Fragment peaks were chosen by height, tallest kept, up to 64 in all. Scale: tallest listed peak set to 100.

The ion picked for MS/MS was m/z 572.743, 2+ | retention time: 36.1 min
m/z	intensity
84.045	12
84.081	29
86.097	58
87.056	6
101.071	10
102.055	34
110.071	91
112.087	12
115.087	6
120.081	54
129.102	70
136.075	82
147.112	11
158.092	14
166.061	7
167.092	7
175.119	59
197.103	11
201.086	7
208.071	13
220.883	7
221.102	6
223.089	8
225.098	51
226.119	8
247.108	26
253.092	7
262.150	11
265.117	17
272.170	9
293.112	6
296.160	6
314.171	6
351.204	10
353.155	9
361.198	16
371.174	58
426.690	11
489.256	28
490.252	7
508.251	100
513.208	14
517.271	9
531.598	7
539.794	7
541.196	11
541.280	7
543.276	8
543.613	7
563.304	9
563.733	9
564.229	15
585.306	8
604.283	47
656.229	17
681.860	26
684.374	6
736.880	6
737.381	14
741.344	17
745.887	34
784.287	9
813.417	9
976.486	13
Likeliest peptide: (pyro)-QYEHDQWR
Conf.: 0.99
Monoisotopic mass: 1143.4734 Da; Backbone bonds with an ion: 5 of 7; From protein: Constitutive coactivator of peroxisome proliferator-activated receptor gamma (FAM120B, Q96EK7); Position in protein: 901-908; Protein's organism: Homo sapiens; Order not shown by the fragments: Q1-E3
Labelled peaks: y1 at 175.119; y2 at 361.198; y3 at 489.256; y4 at 604.283; y5 at 741.344; y5++ at 371.174; b5 at 656.229; b6 at 784.287; y1-NH3 at 158.092; y6-H2O++ at 426.690; a1 at 84.045; a2 at 247.108; precursor-H2O++ at 563.733; precursor-NH3++ at 564.229; immonium Q at 101.071; immonium E at 102.055; immonium H at 110.071; immonium R-NH3 at 112.087; immonium Y at 136.075

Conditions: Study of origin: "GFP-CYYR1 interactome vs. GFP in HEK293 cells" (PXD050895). The sample under study is from Homo sapiens. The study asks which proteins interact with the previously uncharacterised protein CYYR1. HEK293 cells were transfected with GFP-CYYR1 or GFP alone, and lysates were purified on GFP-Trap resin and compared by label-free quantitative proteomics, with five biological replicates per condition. Recorded for this sample: strain: HEK293; material: cell lysate; extract: GFP-Trap affinity pull-down. Cleaved with trypsin. The fragmentation method was HCD, and the measurements were made on Q Exactive HF-X.